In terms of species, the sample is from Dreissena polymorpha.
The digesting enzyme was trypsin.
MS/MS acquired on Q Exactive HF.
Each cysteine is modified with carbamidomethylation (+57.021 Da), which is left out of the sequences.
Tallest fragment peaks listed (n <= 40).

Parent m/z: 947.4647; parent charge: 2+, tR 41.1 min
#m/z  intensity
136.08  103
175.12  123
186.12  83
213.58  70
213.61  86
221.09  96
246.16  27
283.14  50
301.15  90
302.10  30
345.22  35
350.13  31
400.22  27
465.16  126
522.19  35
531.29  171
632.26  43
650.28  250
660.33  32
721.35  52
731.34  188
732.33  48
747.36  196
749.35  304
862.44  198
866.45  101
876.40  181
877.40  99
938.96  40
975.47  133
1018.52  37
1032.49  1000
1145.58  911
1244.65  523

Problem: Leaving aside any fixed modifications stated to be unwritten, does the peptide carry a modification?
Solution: No reportable modification.

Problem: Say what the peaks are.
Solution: y1 +R (175.12), y2 +A (246.16), y3 +V (345.22), y5 +GE (531.29), y6 +E (660.33), y7 +S (747.36), y8 +E (876.40), y9 +V (975.47), y10 +G (1032.49), y11 +I (1145.58), y12 +V (1244.65), b2 +YG (221.09), b3 +E (350.13), b4 +D (465.16), b5 +G (522.19), b6 +K (650.28), b7 +V (749.35), b8 +I (862.44), b10 +GV (1018.52), b6-H2O (632.26), b7-H2O (731.34), b7-NH3 (732.33), a7 (721.35), p-NH3++ (938.96), int. GK (186.12), int. DGK (301.15), int. GED (302.10), int. DGKV (400.22), imm Y (136.08)

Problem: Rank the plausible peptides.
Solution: YGEDGKVIGVESEGEVAR
ID confidence: 0.99
Not ruled out: -